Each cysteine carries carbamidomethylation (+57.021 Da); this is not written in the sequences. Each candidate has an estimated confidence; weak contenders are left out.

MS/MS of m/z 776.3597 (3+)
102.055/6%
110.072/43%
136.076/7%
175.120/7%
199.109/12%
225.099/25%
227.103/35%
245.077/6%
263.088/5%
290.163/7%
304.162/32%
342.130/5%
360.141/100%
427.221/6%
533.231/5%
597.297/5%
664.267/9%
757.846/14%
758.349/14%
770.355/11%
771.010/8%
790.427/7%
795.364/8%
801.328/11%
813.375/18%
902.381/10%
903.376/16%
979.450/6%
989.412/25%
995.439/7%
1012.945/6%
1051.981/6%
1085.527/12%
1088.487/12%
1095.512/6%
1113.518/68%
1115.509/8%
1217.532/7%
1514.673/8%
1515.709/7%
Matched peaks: 102.055 imm(E), 110.072 imm(H), 175.120 y(1), 199.109 int. EP-CO, 225.099 b(2), 227.103 int. EP, 245.077 int. DE, 304.162 y(2), 427.221 int. EPSL, 533.231 y(4), 597.297 b(6), 664.267 y(5), 757.846 y(13)++, 758.349 y(13)++ isotope, 770.355 precursor-H2O+++, 795.364 b(8)-H2O, 801.328 y(6), 813.375 b(8), 902.381 y(7), 979.450 b(10)-H2O, 989.412 y(8), 995.439 y(18)++, 1051.981 y(19)++, 1088.487 y(9), 1095.512 y(20)++, 1217.532 y(10), 1514.673 y(13)
Candidate: HSLSTASEPSLEVSTHMNDER [firm]
Mods: none
Chemical formula: C94H151N29O38S
Mass error: +3.3 ppm
Species: Homo sapiens
Precursor neutral mass: 2326.057 Da

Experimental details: In terms of species, the sample is from Homo sapiens. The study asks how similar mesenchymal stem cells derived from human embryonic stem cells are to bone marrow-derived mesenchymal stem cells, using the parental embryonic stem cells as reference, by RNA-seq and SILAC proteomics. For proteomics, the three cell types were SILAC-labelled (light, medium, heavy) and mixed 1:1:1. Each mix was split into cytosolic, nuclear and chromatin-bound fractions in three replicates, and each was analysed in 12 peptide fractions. The sample: material: cultured cells; method: SILAC triplex (light, medium, heavy), Q Exactive HCD DDA; mixed cell types: embryonic stem cells, embryonic stem cell-derived MSC, bone marrow-derived MSC; extract: nuclear protein fraction; fraction: 3. Protease used: trypsin. Acquired with HCD fragmentation.